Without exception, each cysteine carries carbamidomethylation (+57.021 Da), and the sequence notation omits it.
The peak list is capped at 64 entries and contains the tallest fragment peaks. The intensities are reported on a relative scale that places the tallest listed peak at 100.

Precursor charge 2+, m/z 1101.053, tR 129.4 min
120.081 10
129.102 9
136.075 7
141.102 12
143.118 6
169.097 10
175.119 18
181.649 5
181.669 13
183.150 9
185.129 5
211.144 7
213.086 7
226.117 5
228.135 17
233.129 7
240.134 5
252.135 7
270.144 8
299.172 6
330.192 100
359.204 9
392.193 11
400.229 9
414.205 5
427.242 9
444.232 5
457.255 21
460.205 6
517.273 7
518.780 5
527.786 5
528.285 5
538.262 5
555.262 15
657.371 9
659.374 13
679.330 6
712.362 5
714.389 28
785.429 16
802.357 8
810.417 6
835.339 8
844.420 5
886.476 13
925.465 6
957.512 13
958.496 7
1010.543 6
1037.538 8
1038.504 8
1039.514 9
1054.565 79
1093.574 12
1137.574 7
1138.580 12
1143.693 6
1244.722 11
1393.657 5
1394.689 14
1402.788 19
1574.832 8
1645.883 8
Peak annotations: y4 (392.193) | y5 +Y (555.262) | y8 +AAI (810.417) | y10 +NN (1038.504) | y11 +V (1137.574) | b3 +AVG (228.135) | b4 +A (299.172) | y1-H2O (129.102) | a2 (143.118) | F immonium (120.081) | Y immonium (136.075) | y10 iso1 (1039.514)
Sequence: AVGAFGGIDYLVNNAAIYGGMK (prob. 90%)
Mods: none | Elemental formula: C100H153N25O29S | Source protein: Uncharacterized oxidoreductase Rv0769 (Rv0769, P9WGQ9) | Protein's organism: Mycobacterium tuberculosis | Neutral mass: 2200.091 Da | Order not shown by the fragments: A1-G3, F5-L11, A15-I17, G19-K22

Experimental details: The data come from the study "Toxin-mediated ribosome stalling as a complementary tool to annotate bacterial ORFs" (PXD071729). Sampled organism(s): Mycobacterium tuberculosis H37Rv. Digest: trypsin. Instrument used: Orbitrap Eclipse.